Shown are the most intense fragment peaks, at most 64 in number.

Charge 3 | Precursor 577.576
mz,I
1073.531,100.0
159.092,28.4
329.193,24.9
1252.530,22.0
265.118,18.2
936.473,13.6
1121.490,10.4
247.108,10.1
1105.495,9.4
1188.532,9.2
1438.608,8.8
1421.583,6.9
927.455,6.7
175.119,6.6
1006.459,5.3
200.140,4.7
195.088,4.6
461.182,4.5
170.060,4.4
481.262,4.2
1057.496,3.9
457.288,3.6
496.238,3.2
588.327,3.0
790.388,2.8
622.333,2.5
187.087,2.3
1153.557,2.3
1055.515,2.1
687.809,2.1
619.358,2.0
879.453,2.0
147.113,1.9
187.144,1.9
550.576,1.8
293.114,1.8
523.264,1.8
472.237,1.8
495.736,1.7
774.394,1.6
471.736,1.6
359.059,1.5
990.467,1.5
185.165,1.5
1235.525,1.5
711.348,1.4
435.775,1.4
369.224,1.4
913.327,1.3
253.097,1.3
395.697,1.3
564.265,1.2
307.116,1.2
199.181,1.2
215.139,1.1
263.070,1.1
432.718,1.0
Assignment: EYWM[+15.9949]DSEGEMKPGR (possible); else EYWMDSEGEM[+15.9949]KPGR (possible)
The peaks do not settle the modification site.
Source protein: Activated RNA polymerase II transcriptional coactivator p15 (Sub1, P11031) | Protein positions: 87-100 | Precursor neutral mass: 1729.706 Da
Assigned peaks for the first candidate: 159.092 Imm-W | 175.119 y1 | 265.118 a2 | 293.114 b2 | 329.193 y3 | 457.288 y4 | 461.182 b3-H2O | 495.736 y9^2 | 588.327 y5 | 774.394 y7 | 990.467 y9 | 1105.495 y10 | 1188.532 y11-CH4SO | 1252.530 y11 | 1421.583 y12-NH3 | 1438.608 y12

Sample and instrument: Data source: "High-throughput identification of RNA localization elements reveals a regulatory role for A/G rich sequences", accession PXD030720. The analysed material came from Mus musculus. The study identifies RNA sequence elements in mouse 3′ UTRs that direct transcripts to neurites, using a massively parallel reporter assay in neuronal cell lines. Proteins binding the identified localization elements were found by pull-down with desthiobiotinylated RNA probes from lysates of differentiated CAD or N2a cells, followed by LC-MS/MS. Sample conditions: material: RNA pull-down eluate from differentiated neuronal cell lysate; extract: desthiobiotinylated RNA affinity purification. Digested with trypsin. These spectra were measured on Q Exactive HF. Fragments with a clear isotope pattern were recalculated as singly charged ions.